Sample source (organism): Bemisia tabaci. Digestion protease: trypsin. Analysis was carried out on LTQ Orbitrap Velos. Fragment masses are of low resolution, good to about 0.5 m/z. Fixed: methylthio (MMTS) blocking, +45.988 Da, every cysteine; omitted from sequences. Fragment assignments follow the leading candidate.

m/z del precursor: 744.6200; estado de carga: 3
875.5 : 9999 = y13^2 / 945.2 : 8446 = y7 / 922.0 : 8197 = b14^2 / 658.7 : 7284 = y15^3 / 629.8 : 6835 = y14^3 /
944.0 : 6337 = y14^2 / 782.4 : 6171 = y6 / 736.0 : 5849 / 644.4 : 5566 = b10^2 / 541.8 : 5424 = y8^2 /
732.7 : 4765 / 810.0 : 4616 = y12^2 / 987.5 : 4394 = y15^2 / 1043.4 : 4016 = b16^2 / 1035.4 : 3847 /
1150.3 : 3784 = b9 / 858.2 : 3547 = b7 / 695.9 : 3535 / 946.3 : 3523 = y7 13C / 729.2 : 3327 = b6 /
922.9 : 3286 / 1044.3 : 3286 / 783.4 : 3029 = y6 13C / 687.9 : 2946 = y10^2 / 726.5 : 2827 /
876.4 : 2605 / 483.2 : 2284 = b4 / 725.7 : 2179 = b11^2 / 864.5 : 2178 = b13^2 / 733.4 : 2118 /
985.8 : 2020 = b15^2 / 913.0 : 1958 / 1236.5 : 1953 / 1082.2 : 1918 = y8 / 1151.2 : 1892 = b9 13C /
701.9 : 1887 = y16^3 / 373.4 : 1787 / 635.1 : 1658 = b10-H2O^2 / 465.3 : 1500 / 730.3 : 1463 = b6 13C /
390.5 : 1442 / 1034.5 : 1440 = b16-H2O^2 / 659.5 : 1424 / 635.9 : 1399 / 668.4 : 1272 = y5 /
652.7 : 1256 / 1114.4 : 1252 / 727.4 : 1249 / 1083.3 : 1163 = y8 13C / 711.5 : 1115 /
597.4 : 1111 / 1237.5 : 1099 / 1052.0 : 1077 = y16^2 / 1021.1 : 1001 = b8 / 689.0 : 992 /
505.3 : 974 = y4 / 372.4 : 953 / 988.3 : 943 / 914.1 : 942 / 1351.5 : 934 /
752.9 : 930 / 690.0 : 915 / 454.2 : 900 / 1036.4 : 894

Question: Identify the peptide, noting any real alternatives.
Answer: [Acetyl]-SESHMDEYEHYNYDQDK
Posterior probability: 99%
Alternative assignments: none

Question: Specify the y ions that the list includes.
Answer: y4, y5, y6, y7, y8, y10, y12, y13, y14, y15 and y16.

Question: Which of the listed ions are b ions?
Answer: b4, b6, b7, b8, b9, b10, b11, b13, b14, b15 and b16.

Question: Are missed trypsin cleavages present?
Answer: No.